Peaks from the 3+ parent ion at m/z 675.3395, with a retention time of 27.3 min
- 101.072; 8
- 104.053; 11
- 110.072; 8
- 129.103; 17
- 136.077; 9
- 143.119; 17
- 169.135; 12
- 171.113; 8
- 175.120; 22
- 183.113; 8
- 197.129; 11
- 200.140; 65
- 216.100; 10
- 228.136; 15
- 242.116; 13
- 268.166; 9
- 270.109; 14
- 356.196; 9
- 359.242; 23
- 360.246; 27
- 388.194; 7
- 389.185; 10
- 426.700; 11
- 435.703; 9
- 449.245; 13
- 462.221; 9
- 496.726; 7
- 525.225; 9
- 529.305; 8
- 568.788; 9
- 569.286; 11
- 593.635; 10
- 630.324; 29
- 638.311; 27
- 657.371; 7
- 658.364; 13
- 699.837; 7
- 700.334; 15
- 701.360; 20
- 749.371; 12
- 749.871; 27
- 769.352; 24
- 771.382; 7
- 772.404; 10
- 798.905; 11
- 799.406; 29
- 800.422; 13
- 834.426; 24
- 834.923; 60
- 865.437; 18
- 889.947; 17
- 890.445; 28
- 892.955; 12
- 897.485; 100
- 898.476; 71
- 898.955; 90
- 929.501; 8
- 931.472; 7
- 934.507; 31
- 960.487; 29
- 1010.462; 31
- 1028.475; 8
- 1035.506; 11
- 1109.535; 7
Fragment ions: immonium M 104.053, immonium H 110.072, int. PVA 268.166, int. PGD 270.109, b9-H2O(2+) 426.700, b9(2+) 435.703, y9(2+) 449.245, b10-H2O(2+) 462.221, b6 525.225, y6 630.324, b7 638.311, y7 701.360, b8 769.352, y8 800.422, y9 897.485, b11-H2O 1010.462, b11 1028.475, b12-H2O 1109.535
Suggested sequence: HAGGMALMTASVPVAPGDRVS - 0.90
Mods: none
Elemental formula: C85H142N26O27S2
Bonds covered: 9 of 20
Order taken from the database: H1-A6, A10-S11, P16-S21

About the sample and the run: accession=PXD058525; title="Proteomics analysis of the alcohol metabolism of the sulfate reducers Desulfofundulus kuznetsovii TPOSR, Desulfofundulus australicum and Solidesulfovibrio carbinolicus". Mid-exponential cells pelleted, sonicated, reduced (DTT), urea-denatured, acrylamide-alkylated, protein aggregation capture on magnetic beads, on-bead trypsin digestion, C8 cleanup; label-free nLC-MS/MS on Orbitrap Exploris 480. Recorded for this sample: material: cells; genotype: wild type; treatment: electron donor: methanol; dose: 20 mM; medium: sulfate basal medium with cobalt and vitamin B12; time: mid-exponential phase. Digestion of the proteins employed trypsin. Acquisition details: instrument Orbitrap Exploris 480, fragmentation HCD.